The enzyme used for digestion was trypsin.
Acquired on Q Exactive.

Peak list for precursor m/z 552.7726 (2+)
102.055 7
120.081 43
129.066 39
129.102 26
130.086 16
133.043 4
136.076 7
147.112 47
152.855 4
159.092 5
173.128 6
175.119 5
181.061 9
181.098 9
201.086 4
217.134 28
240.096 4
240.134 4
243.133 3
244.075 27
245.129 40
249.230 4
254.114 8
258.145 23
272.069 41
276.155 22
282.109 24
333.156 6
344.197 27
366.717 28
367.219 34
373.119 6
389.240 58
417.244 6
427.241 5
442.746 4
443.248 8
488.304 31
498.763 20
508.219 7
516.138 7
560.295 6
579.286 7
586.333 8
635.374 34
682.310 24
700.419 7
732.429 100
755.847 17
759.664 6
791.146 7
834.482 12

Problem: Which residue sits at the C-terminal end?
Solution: Lysine, symbol K.

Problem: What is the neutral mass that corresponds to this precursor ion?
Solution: The value is 1103.531 Da, the product of (m/z − 1.00728) and 2.

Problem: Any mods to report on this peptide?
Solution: Yes, the following: cyclisation to pyroglutamate on the N-terminus and carbamidomethylation on C2.

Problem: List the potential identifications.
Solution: (pyro)-QC(cam)TPFVLEK
Reliability: almost certain, 99%

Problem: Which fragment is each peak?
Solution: y1 (147.112), y2 (276.155), y3 (389.240), y4 (488.304), y5 (635.374), y6 (732.429), y6(2+) (366.717), y7(2+) (417.244), b2 (272.069), b3 (373.119), y1-H2O (129.102), y1-NH3 (130.086), y2-H2O (258.145), a2 (244.075), internal PF-CO (217.134), internal LE (243.133), internal PF (245.129), internal PFV (344.197), imm. E (102.055), imm. F (120.081), imm. C(cam) (133.043)